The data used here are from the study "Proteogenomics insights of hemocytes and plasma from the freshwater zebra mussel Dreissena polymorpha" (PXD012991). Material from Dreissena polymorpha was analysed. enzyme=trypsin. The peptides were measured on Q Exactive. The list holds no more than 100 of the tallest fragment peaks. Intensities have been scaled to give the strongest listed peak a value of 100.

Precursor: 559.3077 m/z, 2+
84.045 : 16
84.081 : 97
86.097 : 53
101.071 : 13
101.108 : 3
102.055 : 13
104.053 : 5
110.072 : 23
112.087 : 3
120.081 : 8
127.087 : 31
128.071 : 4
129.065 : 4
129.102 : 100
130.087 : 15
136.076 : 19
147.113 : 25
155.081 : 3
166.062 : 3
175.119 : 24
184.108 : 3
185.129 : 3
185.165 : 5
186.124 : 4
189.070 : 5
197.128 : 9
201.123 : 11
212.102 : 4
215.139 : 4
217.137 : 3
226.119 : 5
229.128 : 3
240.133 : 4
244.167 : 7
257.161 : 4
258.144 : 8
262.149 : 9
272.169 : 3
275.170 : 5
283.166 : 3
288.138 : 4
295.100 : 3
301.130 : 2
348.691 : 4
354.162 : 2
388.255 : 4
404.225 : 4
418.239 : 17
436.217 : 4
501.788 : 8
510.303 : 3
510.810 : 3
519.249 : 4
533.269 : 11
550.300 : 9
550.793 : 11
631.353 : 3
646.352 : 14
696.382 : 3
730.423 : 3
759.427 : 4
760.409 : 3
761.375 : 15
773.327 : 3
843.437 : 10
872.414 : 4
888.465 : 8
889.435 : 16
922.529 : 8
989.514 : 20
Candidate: KTELEELQK
Estimated probability: 0.99
PTMs: none | Elemental formula: C48H84N12O18 | Theoretical neutral mass: 1116.6027 Da | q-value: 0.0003 | Protein match: Glucosidase 2 subunit beta (DPMN_056755, A0A9D4CV50) | Precursor neutral mass: 1116.601 Da | Residues whose order the peaks leave open: L4-E6
Interpreted peaks:
- 129.10: y1-H2O
- 84.08: imm. K-NH3
- 86.10: imm. L/I
- 147.11: y1
- 989.51: y8
- 84.05: imm. E-H2O
- 130.09: y1-NH3
- 102.06: imm. E
- 101.07: imm. Q
- 550.79: p-NH3++
- 843.44: b7
- 550.30: p-H2O++
- 258.14: y2-NH3
- 888.47: y7
- 275.17: y2
- 759.43: y6
- 436.22: y7-NH3++
- 388.26: y3
- 257.16: y2-H2O
- 101.11: a1